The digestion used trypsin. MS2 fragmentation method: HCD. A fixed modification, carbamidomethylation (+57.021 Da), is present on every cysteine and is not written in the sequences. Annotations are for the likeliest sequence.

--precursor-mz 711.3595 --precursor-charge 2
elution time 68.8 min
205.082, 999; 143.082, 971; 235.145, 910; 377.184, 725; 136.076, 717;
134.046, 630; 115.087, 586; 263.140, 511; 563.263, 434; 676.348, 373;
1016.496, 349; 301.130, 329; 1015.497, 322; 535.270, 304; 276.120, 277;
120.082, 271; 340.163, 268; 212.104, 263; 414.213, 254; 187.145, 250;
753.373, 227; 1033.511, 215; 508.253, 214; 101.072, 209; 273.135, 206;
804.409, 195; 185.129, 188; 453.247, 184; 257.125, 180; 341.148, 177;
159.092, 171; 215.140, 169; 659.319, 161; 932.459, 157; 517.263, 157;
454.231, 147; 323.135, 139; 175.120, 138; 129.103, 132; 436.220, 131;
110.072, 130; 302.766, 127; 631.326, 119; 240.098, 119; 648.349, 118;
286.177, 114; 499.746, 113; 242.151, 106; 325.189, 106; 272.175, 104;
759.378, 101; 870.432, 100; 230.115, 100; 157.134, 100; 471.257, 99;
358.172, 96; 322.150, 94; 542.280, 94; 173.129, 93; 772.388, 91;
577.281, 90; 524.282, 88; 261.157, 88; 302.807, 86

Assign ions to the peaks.
205.082 y2, 143.082 int AA, 235.145 a2, 377.184 b3, 136.076 imm. Y, 134.046 y1, 115.087 int AA-CO, 263.140 b2, 563.263 b4, 676.348 b5, 1016.496 b8-NH3, 301.130 int NW, 1015.497 b8-H2O, 535.270 a4, 276.120 y3, 340.163 int QQT-H2O, 212.104 int QT-H2O, 414.213 int NWI, 187.145 int TI-CO, 1033.511 b8, 101.072 imm. Q, 273.135 int NW-CO, 804.409 b6, 185.129 int IA, 257.125 int QQ, 159.092 imm. W, 215.140 int TI, 659.319 b5-NH3, 932.459 b7, 648.349 a5, 286.177 int TIA, 242.151 int IQ, 230.115 int QT, 157.134 int IA-CO, 471.257 int IQQT, 358.172 int QQT

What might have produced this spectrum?
YVNWIQQTIAAN(deam)
Estimated confidence: 99%

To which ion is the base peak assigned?
m/z 205.082: y2, the last 2 residues (AN), charge 1+.

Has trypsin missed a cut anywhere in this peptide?
None were missed.